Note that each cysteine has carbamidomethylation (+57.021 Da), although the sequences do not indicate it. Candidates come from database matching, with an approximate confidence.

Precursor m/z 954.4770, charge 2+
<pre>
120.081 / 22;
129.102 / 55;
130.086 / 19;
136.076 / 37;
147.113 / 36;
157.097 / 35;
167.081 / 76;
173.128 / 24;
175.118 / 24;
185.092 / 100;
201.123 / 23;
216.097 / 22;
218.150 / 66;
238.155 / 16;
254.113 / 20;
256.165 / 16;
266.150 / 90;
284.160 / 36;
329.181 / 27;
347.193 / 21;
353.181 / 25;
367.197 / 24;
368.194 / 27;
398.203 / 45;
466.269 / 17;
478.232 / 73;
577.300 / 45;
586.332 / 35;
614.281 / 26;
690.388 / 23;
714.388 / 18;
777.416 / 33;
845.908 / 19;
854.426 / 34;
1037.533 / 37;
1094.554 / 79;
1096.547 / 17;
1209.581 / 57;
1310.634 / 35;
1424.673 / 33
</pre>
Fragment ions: 147.113 is y1, 218.150 is y2, 347.193 is y3, 478.232 is y4, 577.300 is y5, 690.388 is y6, 777.416 is y7, 1037.533 is y9, 1094.554 is y10, 1209.581 is y11, 1310.634 is y12, 1424.673 is y13, 201.123 is b2, 129.102 is y1-H2O, 130.086 is y1-NH3, 329.181 is y3-H2O, 845.908 is y16-NH3^2, 367.197 is b4-H2O, 466.269 is b5-H2O, 173.128 is a2, 157.097 is internal-SP-CO, 167.081 is internal-SP-H2O, 185.092 is internal-SP, 216.097 is internal-NT, 266.150 is internal-PSV-H2O, 284.160 is internal-PSV, 398.203 is internal-PSVN, 614.281 is internal-PSVNTN[Deamidated], 136.076 is Imm-Y
Possible sequences:
* LSPSVNTN[Deamidated]GPYSLVMEAK [0.99]
Modifications: deamidation on N8; Precursor mass error: +2.5 ppm; Matched intensity: 83%; Bonds covered: 13 of 17; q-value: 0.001; Source protein: EP1-like glycoprotein 3 (At1g78850, Q9ZVA4); Order taken from the database: L1-S2, P3-V5, P10-Y11

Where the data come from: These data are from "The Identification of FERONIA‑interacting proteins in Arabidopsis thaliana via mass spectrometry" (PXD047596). Sample: Arabidopsis thaliana. Digestion: trypsin. Recorded with HCD fragmentation (instrument: Q Exactive HF-X).